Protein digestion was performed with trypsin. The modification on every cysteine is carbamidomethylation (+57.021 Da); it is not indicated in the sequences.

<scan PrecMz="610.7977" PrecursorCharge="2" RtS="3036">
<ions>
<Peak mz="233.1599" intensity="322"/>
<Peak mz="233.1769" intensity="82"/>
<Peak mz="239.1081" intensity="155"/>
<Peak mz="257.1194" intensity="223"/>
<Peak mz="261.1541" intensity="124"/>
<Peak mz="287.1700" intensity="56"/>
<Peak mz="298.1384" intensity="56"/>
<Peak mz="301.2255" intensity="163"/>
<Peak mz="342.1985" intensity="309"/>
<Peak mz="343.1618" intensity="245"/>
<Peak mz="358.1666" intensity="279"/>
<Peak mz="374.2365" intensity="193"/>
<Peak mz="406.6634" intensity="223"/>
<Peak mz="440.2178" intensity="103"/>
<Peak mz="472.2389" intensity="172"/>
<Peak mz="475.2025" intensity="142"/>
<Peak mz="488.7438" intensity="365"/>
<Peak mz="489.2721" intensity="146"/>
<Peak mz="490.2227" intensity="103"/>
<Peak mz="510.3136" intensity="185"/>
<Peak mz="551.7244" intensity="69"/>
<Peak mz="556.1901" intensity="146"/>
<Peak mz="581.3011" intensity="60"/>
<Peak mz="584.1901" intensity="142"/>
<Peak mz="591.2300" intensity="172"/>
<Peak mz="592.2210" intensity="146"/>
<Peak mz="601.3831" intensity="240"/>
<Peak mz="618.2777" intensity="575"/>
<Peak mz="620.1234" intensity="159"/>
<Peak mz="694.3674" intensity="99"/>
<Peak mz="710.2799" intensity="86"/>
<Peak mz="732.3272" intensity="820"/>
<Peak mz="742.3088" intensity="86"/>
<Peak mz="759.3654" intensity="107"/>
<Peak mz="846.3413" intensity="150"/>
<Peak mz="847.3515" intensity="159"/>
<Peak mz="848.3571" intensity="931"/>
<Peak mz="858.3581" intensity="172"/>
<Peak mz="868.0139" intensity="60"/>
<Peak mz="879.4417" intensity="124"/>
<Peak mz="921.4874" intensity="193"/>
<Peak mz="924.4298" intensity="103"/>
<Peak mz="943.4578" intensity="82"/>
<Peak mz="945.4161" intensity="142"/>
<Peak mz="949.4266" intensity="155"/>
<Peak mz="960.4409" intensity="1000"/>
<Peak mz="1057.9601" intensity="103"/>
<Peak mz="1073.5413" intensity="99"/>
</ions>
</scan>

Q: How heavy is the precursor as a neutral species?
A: 1219.581 Da, the result of (m/z minus 1.00728) times 2.

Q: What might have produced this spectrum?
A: FLLDNPYTHT [secure, 99%]

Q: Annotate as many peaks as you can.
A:
a2 233.1599
y2-H2O 239.1081
y2 257.1194
b2 261.1541
int(LLD) 342.1985
y3 358.1666
b3 374.2365
b4 489.2721
y5 618.2777
y6 732.3272
y7 847.3515
y8 960.4409
y9 1073.5413

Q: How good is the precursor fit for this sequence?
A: The theoretical value, m/z 610.8009, yields a relative error of -5.3 ppm.

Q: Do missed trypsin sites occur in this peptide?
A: None were missed.